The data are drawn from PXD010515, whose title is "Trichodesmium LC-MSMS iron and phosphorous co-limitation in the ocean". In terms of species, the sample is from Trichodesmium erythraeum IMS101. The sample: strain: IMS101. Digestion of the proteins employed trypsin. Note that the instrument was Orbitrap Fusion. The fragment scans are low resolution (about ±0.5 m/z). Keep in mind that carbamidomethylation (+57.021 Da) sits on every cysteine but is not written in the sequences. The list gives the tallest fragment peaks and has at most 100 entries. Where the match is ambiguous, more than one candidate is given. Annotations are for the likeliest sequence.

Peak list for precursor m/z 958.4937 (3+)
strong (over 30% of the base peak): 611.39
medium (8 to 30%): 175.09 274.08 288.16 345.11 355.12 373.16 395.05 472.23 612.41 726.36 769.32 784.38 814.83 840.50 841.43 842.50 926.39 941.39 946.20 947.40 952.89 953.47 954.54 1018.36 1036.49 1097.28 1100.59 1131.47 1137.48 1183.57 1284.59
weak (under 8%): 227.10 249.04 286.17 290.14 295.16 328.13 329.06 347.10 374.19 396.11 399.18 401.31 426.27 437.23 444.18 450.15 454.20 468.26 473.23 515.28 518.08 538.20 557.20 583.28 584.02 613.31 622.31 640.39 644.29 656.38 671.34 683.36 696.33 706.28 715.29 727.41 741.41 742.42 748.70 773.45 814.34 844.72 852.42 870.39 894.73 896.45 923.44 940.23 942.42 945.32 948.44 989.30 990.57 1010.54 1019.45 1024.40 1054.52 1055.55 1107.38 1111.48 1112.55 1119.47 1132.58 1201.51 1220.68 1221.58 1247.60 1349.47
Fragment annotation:
611.39  y5
274.08  b3
840.50  y7
373.16  b4
612.41  y5 isotope
726.36  y6
953.47  y8
472.23  b5
1036.49  b10-H2O
1100.59  y9
288.16  y2
175.09  y1
769.32  y20 3+
954.54  y8 isotope
841.43  y7 isotope
345.11  a4
1284.59  b24-H2O 2+
355.12  b4-H2O
1054.52  b10
727.41  y6 isotope
374.19  b4 isotope
1247.60  y10
401.31  y3
671.34  b13 2+
454.20  b5-H2O
473.23  b5 isotope
1111.48  b11
1055.55  b10 isotope
Peptide candidates:
  SGEVVPEKIDGETALTM(+15.99)M(+15.99)LNDPLLIR [almost certain, 98%]
Mods: oxidation on M17 and oxidation on M18; Elemental formula: C123H209N31O43S2; Monoisotopic mass: 2872.4562 Da; Mass error: +1.1 ppm; Matched intensity: 47%; Bonds covered: 16 of 25; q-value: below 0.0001; Taxon: Trichodesmium erythraeum; Measured neutral mass: 2872.459 Da